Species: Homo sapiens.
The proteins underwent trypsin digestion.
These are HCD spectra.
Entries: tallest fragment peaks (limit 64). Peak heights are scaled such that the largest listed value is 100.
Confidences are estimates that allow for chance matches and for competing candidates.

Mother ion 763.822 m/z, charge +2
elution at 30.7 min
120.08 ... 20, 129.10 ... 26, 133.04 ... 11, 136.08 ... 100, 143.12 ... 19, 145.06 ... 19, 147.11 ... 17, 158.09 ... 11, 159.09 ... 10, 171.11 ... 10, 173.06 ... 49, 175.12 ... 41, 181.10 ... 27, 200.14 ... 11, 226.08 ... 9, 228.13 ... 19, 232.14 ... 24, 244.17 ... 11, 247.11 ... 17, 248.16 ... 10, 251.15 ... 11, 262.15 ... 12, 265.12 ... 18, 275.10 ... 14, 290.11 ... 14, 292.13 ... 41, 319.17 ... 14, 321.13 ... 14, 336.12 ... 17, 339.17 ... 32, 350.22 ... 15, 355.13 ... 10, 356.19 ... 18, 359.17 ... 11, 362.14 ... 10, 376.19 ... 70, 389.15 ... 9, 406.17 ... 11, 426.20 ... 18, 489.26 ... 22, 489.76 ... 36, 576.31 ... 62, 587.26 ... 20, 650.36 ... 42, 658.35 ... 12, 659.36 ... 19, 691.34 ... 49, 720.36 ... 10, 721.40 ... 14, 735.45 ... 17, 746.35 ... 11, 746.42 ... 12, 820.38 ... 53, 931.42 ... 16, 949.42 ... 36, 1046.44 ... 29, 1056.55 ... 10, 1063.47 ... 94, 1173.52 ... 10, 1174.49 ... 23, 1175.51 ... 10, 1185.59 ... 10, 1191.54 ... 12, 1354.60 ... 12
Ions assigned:
* 175.12 = y1 +R
* 262.15 = y2 +S
* 319.17 = y3 +G
* 376.19 = y4 +G
* 576.31 = y6 +SL
* 691.34 = y7 +D
* 820.38 = y8 +E
* 949.42 = y9 +E
* 1063.47 = y10 +N
* 1354.60 = y12 +YQ
* 173.06 = b1 +(+43.01)-E
* 336.12 = b2 +Y
* 158.09 = y1-NH3
* 359.17 = y4-NH3
* 931.42 = y9-H2O
* 1046.44 = y10-NH3
* 1173.52 = y11-H2O
* 1174.49 = y11-NH3
* 587.26 = y11-H2O^2
* 145.06 = a1
* 143.12 = int(LG-CO)
* 171.11 = int(LG)
* 228.13 = int(LGG)
* 292.13 = int(YQ)
* 406.17 = int(YQN)
* 136.08 = Imm-Y
Possible identities:
1. (+43.01)-EYQNEEDSLGGSR (99%)
Modified residues: carbamylation on the N-terminus; Molecular formula: C60H91N19O28; Monoisotopic mass: 1525.6281 Da; Matched intensity: 58%; Source protein: 2-methoxy-6-polyprenyl-1,4-benzoquinol methylase, mitochondrial (COQ5, Q5HYK3); Neutral mass: 1525.629 Da; Stretches of unproven order: S8-L9